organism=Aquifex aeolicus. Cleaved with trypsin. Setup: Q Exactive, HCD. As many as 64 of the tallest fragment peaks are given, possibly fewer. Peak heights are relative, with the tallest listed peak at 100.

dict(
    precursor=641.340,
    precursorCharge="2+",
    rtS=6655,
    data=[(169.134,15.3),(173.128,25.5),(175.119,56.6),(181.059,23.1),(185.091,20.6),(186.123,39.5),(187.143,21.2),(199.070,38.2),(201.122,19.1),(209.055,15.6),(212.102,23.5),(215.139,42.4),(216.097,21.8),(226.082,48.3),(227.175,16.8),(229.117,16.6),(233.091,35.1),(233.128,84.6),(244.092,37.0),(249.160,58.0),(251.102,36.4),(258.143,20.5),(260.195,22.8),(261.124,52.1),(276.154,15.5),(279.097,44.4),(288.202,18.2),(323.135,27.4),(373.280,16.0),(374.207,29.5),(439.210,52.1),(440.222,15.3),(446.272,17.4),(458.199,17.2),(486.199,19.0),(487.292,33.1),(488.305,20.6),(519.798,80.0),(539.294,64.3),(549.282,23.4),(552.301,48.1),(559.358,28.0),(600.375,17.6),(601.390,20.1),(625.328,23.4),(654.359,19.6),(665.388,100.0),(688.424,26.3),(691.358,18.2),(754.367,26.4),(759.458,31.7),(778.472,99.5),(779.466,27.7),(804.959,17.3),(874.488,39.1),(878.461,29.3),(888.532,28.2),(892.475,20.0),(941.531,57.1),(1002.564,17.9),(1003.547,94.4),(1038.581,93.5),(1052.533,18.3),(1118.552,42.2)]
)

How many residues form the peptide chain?
Residue count: 10.

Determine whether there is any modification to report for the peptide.
None.

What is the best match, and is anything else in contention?
ENPYILIYEK, firm

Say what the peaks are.
216.097  a2
226.082  b2-H2O
244.092  b2
258.143  y2-H2O
276.154  y2
323.135  b3-H2O
374.207  internal PYI
439.210  y3
486.199  b4-H2O
487.292  internal PYIL
519.798  y8 2+
552.301  y4
600.375  internal PYILI
665.388  y5
778.472  y6
941.531  y7
1038.581  y8
1118.552  b9-NH3

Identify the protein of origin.
Chaperonin GroEL (groEL, O67943), residues 216 to 225.